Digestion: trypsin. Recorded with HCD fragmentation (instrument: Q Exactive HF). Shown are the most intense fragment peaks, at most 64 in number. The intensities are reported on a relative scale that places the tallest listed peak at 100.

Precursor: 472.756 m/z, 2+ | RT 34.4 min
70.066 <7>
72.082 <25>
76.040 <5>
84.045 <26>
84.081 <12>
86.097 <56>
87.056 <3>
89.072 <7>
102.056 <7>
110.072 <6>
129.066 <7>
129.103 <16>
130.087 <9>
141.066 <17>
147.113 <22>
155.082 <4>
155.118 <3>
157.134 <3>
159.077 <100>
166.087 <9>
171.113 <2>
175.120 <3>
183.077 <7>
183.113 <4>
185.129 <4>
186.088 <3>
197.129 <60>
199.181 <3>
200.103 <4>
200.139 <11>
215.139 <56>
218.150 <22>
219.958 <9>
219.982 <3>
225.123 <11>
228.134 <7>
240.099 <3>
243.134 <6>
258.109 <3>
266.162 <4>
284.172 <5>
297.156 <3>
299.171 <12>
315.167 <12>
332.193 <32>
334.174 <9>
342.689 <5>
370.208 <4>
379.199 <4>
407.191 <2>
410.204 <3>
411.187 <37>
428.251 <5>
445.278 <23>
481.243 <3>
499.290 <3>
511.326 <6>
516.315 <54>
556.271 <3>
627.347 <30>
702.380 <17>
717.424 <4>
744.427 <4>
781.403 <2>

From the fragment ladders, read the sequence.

The precursor's neutral mass is 943.497 Da, given m/z 472.756 and charge 2+.

y series, C-terminal residue first, counted from water plus a proton (19.018):
y1 147.113: +128.095 = K
y2 218.150: +71.037 = A
y3 332.193: +114.043 = N
y4 445.278: +113.085 = L/I
y5 516.315: +71.037 = A
y6 702.380: +186.065 = E(+57.02)
Subtracting the last y ion from MH+: 242.12 = a gap that could be E + L/I, or K + N

Combined: <gap 242.12>E[Carbamidomethyl]ALNAK. These steps give only the mass of each gap. Each L may be isoleucine.

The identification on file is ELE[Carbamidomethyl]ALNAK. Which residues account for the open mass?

EL accounts for the 242.12 gap (calc. 242.127).
Its calculated mass is 943.497 Da, and the precursor gives 943.497.

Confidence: strong
Peak annotations:
| m/z | ion |
|---|---|
| 147.113 | y1 |
| 218.150 | y2 |
| 332.193 | y3 |
| 445.278 | y4 |
| 516.315 | y5 |
| 702.380 | y6 |
| 243.134 | b2 |
| 129.103 | y1-H2O |
| 130.087 | y1-NH3 |
| 200.139 | y2-H2O |
| 315.167 | y3-NH3 |
| 428.251 | y4-NH3 |
| 499.290 | y5-NH3 |
| 342.689 | y6-H2O²⁺ |
| 225.123 | b2-H2O |
| 411.187 | b3-H2O |
| 102.056 | a1 |
| 215.139 | a2 |
| 157.134 | internal AL-CO |
| 185.129 | internal AL |
| 186.088 | internal NA |
| 228.134 | internal LN |
| 240.099 | internal E[Carbamidomethyl]A-H2O |
| 258.109 | internal E[Carbamidomethyl]A |
| 299.171 | internal ALN |
| 370.208 | internal ALNA |
| 84.045 | E-H2O immonium |
| 84.081 | K-NH3 immonium |
| 86.097 | L/I immonium |
| 87.056 | N immonium |